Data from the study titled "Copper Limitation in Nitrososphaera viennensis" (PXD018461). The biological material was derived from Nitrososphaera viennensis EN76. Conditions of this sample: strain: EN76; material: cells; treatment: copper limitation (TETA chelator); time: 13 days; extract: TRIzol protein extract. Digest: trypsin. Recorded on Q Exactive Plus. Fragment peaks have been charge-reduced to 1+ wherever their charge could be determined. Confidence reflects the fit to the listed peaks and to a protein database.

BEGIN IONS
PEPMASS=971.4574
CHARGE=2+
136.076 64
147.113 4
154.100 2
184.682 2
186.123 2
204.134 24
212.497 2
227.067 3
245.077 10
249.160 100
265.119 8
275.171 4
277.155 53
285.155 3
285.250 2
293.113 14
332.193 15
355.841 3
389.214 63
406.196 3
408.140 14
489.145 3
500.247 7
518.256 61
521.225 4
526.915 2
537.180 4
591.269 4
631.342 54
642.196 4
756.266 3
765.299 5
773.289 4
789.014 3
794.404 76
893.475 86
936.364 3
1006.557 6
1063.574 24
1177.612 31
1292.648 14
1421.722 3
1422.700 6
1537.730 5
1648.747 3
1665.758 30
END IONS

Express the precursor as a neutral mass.
The value is 1940.900 Da, the product of (m/z − 1.00728) and 2.

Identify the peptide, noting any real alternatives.
IYEDEDNGIVYIEGGAGK
Probability correct: 0.99

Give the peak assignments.
ion	m/z
immonium Y	136.08
y1	147.11
y2-H2O	186.12
y2	204.13
internal ED-H2O	227.07
internal ED	245.08
a2	249.16
internal YE-CO	265.12
y3	275.17
b2	277.16
internal NGI	285.16
internal YE	293.11
y4	332.19
y5	389.21
b3	406.20
internal YED	408.14
internal EDED	489.15
y6-H2O	500.25
y6	518.26
b4	521.23
internal YEDE	537.18
y7	631.34
b6	765.30
y8	794.40
y9	893.48
b8	936.36
y10	1006.56
y11	1063.57
y12	1177.61
y13	1292.65
y16-NH3	1648.75
y16	1665.76

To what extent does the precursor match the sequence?
The error is -0.1 ppm relative to the theoretical m/z of 971.4575.

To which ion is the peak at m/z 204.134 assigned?
The peak at m/z 204.134 is y2: the last 2 residues (GK), charge 1+.

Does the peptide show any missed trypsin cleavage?
Zero.

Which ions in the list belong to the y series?
y1, y2, y3, y4, y5, y6, y7, y8, y9, y10, y11, y12, y13 and y16.